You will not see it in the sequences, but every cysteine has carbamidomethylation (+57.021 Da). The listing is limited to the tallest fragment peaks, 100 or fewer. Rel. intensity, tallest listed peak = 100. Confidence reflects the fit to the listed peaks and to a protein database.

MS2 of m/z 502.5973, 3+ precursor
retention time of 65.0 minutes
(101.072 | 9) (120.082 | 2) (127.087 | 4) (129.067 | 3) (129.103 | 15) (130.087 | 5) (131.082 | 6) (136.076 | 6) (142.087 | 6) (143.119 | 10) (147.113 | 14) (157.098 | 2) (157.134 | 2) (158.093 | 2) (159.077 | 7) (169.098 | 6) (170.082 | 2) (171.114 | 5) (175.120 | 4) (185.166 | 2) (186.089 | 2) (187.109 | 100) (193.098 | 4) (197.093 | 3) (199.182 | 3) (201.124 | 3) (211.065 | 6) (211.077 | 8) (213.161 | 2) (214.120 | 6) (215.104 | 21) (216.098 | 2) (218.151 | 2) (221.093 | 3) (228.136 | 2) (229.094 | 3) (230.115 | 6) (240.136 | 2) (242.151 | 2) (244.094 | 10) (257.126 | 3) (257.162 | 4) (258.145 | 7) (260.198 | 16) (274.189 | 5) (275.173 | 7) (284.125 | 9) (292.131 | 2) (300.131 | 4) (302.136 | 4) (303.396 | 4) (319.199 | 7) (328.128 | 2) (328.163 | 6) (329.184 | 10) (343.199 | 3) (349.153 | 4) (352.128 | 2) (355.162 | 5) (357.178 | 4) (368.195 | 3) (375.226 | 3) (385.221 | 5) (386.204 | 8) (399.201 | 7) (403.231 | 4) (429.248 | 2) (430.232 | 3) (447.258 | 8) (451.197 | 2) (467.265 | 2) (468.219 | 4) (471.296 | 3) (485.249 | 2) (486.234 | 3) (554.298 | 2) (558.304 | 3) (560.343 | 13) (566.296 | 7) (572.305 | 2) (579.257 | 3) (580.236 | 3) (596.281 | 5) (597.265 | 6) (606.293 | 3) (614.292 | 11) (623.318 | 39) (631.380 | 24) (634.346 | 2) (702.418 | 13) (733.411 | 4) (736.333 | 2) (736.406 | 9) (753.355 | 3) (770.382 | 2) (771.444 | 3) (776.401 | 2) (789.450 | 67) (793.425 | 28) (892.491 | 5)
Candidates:
1. VNNASQVGLGYQQK	0.99
PTMs: none | Chemical formula: C64H104N20O22 | Theoretical neutral mass: 1504.7634 Da | Backbone bonds with an ion: 12 of 13 | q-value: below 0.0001 | Order not shown by the fragments: V1-N2
What each peak is: 623.318 is y5, 793.425 is y7, 129.103 is y1-H2O, 147.113 is y1, 614.292 is b6, 101.072 is Q immonium, 736.406 is y6, 386.204 is y3-NH3, 275.173 is y2, 258.145 is y2-NH3, 566.296 is y4, 399.201 is b4, 214.120 is b2, 597.265 is b6-NH3, 136.076 is Y immonium, 328.163 is b3, 596.281 is b6-H2O, 130.087 is y1-NH3, 385.221 is y3-H2O, 892.491 is y8, 257.162 is y2-H2O, 300.131 is int(NNA), 468.219 is b5-H2O, 349.153 is int(GYQ), 403.231 is y3, 753.355 is b8-NH3, 606.293 is y5-NH3, 197.093 is b2-NH3, 486.234 is b5, 228.136 is int(GLG), 554.298 is y10++, 770.382 is b8, 776.401 is y7-NH3

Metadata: This one is from Drosophila melanogaster. Proteins were proteolysed with trypsin. The spectra were recorded with HCD fragmentation.